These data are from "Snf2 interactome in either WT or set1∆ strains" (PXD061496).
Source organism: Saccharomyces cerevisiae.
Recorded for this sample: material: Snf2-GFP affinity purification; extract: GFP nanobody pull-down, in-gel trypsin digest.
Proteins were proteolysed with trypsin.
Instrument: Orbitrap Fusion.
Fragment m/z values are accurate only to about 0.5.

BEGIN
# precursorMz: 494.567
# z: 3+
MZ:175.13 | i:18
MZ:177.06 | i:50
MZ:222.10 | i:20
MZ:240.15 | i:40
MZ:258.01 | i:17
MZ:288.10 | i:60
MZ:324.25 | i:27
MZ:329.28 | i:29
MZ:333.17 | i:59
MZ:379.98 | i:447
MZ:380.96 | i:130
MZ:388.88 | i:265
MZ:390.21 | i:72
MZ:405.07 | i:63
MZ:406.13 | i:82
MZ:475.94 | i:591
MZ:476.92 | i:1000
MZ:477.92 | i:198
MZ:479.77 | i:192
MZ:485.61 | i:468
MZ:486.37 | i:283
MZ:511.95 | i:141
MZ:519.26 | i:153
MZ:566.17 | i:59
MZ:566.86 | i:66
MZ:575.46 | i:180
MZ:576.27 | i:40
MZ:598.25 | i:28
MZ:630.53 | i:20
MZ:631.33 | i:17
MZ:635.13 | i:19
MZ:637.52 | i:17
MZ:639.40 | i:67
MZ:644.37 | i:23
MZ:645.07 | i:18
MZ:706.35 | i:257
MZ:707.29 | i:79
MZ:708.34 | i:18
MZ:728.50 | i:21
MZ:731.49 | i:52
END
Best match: [Carbamidomethyl]-FKEEDEKESQR 80%
Peaks accounted for:
379.98: y(6)-H2O^2
388.88: y(6)^2
706.35: b(5)
575.46: y(9)^2
519.26: y(4)
707.29: b(5) 13C
390.21: y(3)
639.40: y(10)^2
333.17: b(2)
177.06: a(1)
324.25: y(5)^2